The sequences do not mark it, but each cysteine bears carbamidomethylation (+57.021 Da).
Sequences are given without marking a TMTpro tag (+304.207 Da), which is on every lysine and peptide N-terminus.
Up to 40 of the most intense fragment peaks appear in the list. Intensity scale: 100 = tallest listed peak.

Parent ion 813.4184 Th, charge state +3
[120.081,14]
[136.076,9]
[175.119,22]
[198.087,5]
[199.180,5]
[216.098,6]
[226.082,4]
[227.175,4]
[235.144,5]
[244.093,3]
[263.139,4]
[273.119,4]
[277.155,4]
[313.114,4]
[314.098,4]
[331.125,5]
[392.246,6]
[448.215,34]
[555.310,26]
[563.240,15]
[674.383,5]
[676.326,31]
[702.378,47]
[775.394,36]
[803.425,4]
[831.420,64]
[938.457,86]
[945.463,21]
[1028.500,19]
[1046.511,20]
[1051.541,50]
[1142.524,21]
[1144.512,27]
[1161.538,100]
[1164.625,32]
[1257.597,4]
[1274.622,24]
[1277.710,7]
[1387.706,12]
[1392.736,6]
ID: SYFENTDILIYVIDSADR - 99%
Precursor mass error: -0.2 ppm | Bond coverage: 15 of 17 | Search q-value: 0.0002 | Organism: Rattus norvegicus | Observed mass: 2437.233 Da | Stretches of unproven order: S15-D17
Annotation: 120.081 [imm. F] | 136.076 [imm. Y] | 175.119 [y1+] | 199.180 [int(IL-CO)] | 216.098 [y4-NH3++] | 226.082 [int(EN-H2O)] | 227.175 [int(IL)] | 235.144 [int(YV-CO)] | 244.093 [int(EN)] | 263.139 [int(YV)] | 273.119 [y2-NH3+] | 277.155 [int(IY)] | 313.114 [int(NTD-H2O)] | 331.125 [int(NTD)] | 392.246 [b1+] | 448.215 [y4+] | 555.310 [b2+] | 563.240 [y5+] | 674.383 [a3+] | 676.326 [y6+] | 702.378 [b3+] | 775.394 [y7+] | 803.425 [a4+] | 831.420 [b4+] | 938.457 [y8+] | 945.463 [b5+] | 1028.500 [b6-H2O+] | 1046.511 [b6+] | 1051.541 [y9+] | 1144.512 [b7-NH3+] | 1161.538 [b7+] | 1164.625 [y10+] | 1257.597 [b8-NH3+] | 1274.622 [b8+] | 1277.710 [y11+] | 1387.706 [b9+] | 1392.736 [y12+]

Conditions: Taxon: Rattus norvegicus. Sample conditions: material: hippocampus; time: young adult (8 weeks old at start); tmt mix: ethanol gavage and water gavage rats; fraction: 24. Proteins were subjected to digestion with trypsin. The experiment used Q Exactive HF as its mass spectrometer.